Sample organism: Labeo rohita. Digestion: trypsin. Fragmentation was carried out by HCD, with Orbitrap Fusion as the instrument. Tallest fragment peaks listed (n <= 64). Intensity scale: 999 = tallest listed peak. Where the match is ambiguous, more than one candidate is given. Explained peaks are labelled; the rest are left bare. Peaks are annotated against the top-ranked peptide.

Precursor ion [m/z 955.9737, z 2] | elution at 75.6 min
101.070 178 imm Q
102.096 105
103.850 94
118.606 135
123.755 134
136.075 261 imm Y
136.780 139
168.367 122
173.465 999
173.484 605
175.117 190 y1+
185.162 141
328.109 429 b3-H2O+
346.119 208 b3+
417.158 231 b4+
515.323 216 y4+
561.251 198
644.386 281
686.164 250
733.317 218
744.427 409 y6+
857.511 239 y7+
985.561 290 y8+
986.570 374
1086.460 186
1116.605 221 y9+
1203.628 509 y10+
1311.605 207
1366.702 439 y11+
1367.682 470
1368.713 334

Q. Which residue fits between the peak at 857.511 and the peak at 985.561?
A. Between the peaks lies a gap of 128.050, matching glutamine (Q), for which the residue mass is 128.059.

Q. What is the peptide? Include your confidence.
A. DTEAQYSMQLTQLQVR
Conf.: strong, 90%
Alternative assignments: none found

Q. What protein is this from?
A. Type I cytoskeletal 50 kDa-like protein (ROHU_022149, A0A498MVR9), residues 402 to 417; the same sequence is also encoded elsewhere (other genes: 1).